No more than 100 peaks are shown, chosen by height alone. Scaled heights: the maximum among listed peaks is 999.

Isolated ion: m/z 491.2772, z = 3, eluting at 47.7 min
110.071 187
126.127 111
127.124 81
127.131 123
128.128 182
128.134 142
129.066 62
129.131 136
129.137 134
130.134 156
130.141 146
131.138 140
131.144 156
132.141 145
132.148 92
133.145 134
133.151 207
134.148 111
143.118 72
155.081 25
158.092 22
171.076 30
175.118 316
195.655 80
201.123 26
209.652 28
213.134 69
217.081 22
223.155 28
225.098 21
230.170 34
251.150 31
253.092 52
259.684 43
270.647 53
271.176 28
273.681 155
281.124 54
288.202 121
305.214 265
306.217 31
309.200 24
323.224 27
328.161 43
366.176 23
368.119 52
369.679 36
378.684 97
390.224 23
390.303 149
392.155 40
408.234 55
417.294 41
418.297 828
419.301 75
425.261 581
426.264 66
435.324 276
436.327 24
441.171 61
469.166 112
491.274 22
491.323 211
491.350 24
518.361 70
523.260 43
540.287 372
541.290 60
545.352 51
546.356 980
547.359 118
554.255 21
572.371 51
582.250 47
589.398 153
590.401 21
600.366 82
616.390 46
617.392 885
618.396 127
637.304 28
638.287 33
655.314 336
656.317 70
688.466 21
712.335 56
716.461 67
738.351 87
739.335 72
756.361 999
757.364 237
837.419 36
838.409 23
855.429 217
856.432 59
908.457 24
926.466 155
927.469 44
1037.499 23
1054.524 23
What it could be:
- [+304.2071]-LQAVTDDHIR | 99%
PTMs: a TMTpro tag on the N-terminus
Precursor mass error: -1.2 ppm
Matched intensity: 87%
Bonds covered: 9 of 9
From protein: Flavin reductase (NADPH) (BLVRB, P30043)
Location: 125-134
Organism: Homo sapiens
Fragment ions:
110.07: imm(H)
126.13: tag reporter
127.12: tag reporter
127.13: tag reporter
128.13: tag reporter
128.13: tag reporter
129.13: tag reporter
129.14: tag reporter
130.13: tag reporter
130.14: tag reporter
131.14: tag reporter
131.14: tag reporter
132.14: tag reporter
132.15: tag reporter
133.15: tag reporter
133.15: tag reporter
134.15: tag reporter
158.09: y1-NH3
175.12: y1
201.12: VT internal
213.13: y3(2+)
217.08: TD internal
223.16: HI-CO internal
225.10: DH-CO internal
251.15: HI internal
253.09: DH internal
270.65: y4(2+)
271.18: y2-NH3
288.20: y2
305.21: whole tag
306.22: whole tag M+1
328.16: y5(2+)
366.18: DHI internal
368.12: DDH internal
369.68: y6-H2O(2+)
378.68: y6(2+)
390.30: a1
408.23: y3-NH3
418.30: b1
419.30: b1 M+1
425.26: y3
426.26: y3 M+1
469.17: TDDH internal
491.27: prec(3+)
518.36: a2
523.26: y4-NH3
540.29: y4
541.29: y4 M+1
546.36: b2
547.36: b2 M+1
589.40: a3
590.40: a3 M+1
600.37: b3-NH3
617.39: b3
618.40: b3 M+1
637.30: y5-H2O
638.29: y5-NH3
655.31: y5
656.32: y5 M+1
688.47: a4
716.46: b4
738.35: y6-H2O
739.34: y6-NH3
756.36: y6
757.36: y6 M+1
837.42: y7-H2O
838.41: y7-NH3
855.43: y7
856.43: y7 M+1
908.46: y8-H2O
926.47: y8
927.47: y8 M+1
1037.50: y9-NH3
1054.52: y9

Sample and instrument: Biological source: Homo sapiens. Peptides were generated by digestion with trypsin. The mass spectrometer used was Orbitrap Exploris 480, with HCD as the fragmentation method.